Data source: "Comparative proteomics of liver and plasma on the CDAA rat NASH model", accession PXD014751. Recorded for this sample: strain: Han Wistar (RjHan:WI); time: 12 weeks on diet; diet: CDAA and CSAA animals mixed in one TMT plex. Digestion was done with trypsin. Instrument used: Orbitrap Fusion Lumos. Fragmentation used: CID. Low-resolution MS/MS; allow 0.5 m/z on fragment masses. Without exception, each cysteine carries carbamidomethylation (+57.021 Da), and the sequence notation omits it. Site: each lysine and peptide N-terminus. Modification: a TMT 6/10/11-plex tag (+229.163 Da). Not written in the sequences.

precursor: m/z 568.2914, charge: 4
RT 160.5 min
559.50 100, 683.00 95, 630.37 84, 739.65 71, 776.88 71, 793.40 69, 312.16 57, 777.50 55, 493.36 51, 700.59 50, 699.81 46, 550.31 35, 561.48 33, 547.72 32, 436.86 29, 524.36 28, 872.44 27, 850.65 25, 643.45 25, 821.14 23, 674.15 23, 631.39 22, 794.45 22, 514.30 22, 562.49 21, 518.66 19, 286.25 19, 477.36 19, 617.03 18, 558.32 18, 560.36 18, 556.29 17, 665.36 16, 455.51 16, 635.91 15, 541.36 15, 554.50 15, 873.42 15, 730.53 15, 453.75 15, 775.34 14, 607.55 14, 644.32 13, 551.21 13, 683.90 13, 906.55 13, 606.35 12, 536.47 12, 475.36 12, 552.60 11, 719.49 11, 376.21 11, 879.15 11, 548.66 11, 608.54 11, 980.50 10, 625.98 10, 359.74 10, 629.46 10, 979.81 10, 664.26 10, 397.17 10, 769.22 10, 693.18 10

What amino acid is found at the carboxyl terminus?
Residue: arginine (R).

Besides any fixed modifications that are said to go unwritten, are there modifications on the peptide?
No, none.

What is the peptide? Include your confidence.
SLEAYLNQHLPGFGSDHR (high)

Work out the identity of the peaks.
312.16 (y2), 436.86 (y8 2+), 493.36 (y9 2+), 514.30 (y4), 541.36 (b3-H2O), 547.72 (y14 3+), 625.98 (y11 2+), 630.37 (b4), 631.39 (b4 13C), 643.45 (b9 2+), 683.00 (y12 2+), 699.81 (b10 2+), 739.65 (y13 2+), 775.34 (y7), 776.88 (b12 2+), 793.40 (b5), 794.45 (b5 13C), 821.14 (y14 2+), 850.65 (b13 2+), 872.44 (y8), 873.42 (y8 13C), 879.15 (b14 2+), 906.55 (b6)

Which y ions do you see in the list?
y2, y4, y7, y8, y9, y11, y12, y13 and y14.